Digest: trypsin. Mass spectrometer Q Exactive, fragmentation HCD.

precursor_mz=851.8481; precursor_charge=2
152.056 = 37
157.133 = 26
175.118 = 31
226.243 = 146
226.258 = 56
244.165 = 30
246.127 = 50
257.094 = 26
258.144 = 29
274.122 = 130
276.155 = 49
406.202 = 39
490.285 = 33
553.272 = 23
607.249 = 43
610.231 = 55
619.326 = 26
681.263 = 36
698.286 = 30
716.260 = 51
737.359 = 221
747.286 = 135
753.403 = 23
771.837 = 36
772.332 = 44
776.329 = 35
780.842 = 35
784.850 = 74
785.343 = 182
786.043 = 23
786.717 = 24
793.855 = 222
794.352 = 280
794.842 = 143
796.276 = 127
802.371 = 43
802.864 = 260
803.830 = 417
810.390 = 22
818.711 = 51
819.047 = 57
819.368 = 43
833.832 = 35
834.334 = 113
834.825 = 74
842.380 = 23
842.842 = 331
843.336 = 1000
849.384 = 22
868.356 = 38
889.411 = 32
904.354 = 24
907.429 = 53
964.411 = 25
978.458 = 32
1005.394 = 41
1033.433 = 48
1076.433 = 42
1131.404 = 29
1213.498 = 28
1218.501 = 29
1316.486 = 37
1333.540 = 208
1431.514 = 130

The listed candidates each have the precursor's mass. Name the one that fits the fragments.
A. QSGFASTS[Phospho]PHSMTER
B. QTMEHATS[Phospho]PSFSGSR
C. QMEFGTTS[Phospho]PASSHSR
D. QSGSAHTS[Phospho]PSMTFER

Option B: QTMEHATS[Phospho]PSFSGSR. A count of matched b and y ions gives 1 for A, 10 for B, 1 for C and 1 for D.

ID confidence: 0.95
Peak assignments: [(175.118, "y1"), (406.202, "y4"), (553.272, "y5"), (607.249, "y11^2+"), (610.231, "b5-NH3"), (681.263, "b6-NH3"), (698.286, "b6"), (737.359, "y7"), (802.864, "precursor-H3PO4^2+"), (842.842, "precursor-H2O^2+"), (843.336, "precursor-NH3^2+"), (868.356, "b8-H3PO4"), (904.354, "y8"), (907.429, "y9-H3PO4"), (978.458, "y10-H3PO4"), (1005.394, "y9"), (1076.433, "y10"), (1213.498, "y11")]